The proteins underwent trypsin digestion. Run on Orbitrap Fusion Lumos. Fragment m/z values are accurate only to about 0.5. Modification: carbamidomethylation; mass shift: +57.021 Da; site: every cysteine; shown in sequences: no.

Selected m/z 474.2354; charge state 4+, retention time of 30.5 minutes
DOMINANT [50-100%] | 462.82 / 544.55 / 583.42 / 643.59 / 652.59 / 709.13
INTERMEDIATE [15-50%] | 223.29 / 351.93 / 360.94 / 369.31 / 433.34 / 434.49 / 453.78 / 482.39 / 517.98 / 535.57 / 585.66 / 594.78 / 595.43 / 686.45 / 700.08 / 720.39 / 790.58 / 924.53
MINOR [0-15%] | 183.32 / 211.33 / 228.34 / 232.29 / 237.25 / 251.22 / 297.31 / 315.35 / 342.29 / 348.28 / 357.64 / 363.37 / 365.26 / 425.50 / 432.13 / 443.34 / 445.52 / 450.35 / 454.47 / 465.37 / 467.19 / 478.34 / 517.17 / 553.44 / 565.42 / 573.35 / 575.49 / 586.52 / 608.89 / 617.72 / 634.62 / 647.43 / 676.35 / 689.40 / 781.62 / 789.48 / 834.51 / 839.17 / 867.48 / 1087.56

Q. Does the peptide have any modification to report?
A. No, there is none to report.

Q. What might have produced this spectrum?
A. LNSYLDTYGFHTIHGR - firm

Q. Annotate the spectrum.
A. 232.29 y2+, 369.31 y3+, 482.39 y4+, 583.42 y5+, 720.39 y6+, 360.94 y6++, 867.48 y7+, 434.49 y7++, 924.53 y8+, 462.82 y8++, 1087.56 y9+, 544.55 y9++, 363.37 y9+++, 594.78 y10++, 652.59 y11++, 709.13 y12++, 790.58 y13++, 228.34 b2+, 315.35 b3+, 478.34 b4+, 465.37 y4-NH3+, 565.42 y5-H2O+, 453.78 y8-H2O++, 643.59 y11-H2O++, 700.08 y12-H2O++, 781.62 y13-H2O++, 211.33 b2-NH3+, 297.31 b3-H2O+, 573.35 b5-H2O+, 689.40 b6-NH3+, 789.48 b7-H2O+, 647.43 b11-H2O++, 450.35 a4+

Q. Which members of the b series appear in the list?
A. b2, b3 and b4.

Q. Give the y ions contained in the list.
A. y2, y3, y4, y5, y6, y7, y8, y9, y10, y11, y12 and y13.

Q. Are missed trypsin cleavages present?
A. No.

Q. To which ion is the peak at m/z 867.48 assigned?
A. m/z 867.48, ion y7+, the last 7 residues (FHTIHGR), charge 1+.